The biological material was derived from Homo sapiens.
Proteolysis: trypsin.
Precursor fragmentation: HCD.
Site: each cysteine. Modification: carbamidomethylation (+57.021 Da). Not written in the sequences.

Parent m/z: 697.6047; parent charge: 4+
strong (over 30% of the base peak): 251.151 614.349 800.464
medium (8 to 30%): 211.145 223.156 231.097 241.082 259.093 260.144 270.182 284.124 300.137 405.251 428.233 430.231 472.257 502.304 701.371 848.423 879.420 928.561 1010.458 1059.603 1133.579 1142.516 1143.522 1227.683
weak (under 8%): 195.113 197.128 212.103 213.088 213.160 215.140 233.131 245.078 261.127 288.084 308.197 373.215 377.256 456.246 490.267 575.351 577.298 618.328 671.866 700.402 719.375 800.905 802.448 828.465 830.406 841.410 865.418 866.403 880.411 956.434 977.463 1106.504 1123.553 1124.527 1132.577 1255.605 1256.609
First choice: PLPPPPTQTEEEEDPAMKPQSVLTR, confident, 99%
Mods: none
Precursor error: +3.6 ppm
Explained intensity: 46%
Residues whose order the peaks leave open: P1-L2, P6-T7, T9-E10, P15-A16, P19-Q20, S21-L23, T24-R25
Fragment assignments: b2 211.145, internal DPA 284.124, internal PAM 300.137, b3 308.197, a4 377.256, b4 405.251, internal PAMK 428.233, internal PPPPT 490.267, b5 502.304, y5 575.351, y11(2+) 614.349, internal PPPPTQ 618.328, y12(2+) 671.866, b7 700.402, y7 800.464, y14(2+) 800.905, b8 828.465, y15(2+) 865.418, y8 928.561, y9 1059.603, y11 1227.683, b23(2+) 1256.609